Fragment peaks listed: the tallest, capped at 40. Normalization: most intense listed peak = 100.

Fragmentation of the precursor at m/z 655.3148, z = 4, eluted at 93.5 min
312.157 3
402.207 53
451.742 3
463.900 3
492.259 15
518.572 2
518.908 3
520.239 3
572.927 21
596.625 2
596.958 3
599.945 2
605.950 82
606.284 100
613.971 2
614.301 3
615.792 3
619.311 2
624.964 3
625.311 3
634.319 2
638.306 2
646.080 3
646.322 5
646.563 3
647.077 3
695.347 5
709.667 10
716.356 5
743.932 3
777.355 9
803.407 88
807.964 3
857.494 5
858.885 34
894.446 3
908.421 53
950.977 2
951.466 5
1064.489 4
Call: THIQDNHDGTYTVAYVPDVPGRY
Estimated probability: 60%
Alternative assignments: none found
Measured neutral mass: 2617.230 Da
Peak labels: 312.157 -> internal VPD | 402.207 -> y7(2+) | 451.742 -> y8(2+) | 492.259 -> y4 | 518.572 -> b14(3+) | 518.908 -> b14(3+) 13C | 572.927 -> b15(3+) | 605.950 -> b16(3+) | 606.284 -> b16(3+) 13C | 638.306 -> b17(3+) | 709.667 -> b19(3+) | 777.355 -> b14(2+) | 803.407 -> y7 | 858.885 -> b15(2+) | 908.421 -> b16(2+)

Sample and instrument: organism=Mus musculus. Conditions of this sample: run type: fraction series; strain: C57BL/6; material: cerebellum; extract: synaptosome fraction; treatment: DSSO cross-linking; fraction: SCX fraction 19. Proteolysis: trypsin. The spectra come from LTQ Orbitrap Elite, and fragmentation was by CID.